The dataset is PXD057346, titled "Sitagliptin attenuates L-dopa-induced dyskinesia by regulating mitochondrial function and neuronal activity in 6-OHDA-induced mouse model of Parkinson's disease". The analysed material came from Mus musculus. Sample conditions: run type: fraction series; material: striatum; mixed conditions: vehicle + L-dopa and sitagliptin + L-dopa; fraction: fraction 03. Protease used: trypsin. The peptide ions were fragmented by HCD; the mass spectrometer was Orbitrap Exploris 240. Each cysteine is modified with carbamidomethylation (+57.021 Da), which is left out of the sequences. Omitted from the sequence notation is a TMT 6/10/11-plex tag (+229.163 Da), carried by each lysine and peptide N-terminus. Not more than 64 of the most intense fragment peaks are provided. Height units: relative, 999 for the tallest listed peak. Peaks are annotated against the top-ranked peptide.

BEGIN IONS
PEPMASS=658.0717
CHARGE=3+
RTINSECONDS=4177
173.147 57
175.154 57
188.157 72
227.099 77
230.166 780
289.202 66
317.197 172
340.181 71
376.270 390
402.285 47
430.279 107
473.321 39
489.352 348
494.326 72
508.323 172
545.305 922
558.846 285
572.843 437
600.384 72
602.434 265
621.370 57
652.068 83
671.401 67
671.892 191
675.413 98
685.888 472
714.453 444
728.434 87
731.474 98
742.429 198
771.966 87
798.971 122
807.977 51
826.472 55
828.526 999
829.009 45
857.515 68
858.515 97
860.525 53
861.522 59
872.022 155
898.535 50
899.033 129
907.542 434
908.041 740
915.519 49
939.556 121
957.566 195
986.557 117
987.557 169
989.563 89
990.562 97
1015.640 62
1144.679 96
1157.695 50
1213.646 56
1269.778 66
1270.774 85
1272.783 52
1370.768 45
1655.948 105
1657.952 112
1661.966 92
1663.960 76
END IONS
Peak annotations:
376.270 y1 +K
489.352 y2 +L
602.434 y3 +I
731.474 y4 +E
828.526 y5 +P
957.566 y6 +E
714.453 y8^2 +IK
771.966 y9^2 +D
317.197 b1 +S
430.279 b2 +L
545.305 b3 +D
1015.640 b5 +IK
508.323 b5^2
1144.679 b6 +E
572.843 b6^2
621.370 b7^2 +P
1370.768 b8 +E
685.888 b8^2
742.429 b9^2 +I
798.971 b10^2 +L
939.556 y6-H2O
289.202 a1
402.285 a2
652.068 p-H2O^3
227.099 EP internal
340.181 PEI internal
600.384 IKE internal
230.166 intact tag
Likeliest peptide: SLDIKEPEILK (very strong)
PTMs: only the fixed ones
Formula: C82[13C]12H161N16[15N]3O25
Calculated monoisotopic mass: 1971.2225 Da
Residues whose order the peaks leave open: I4-K5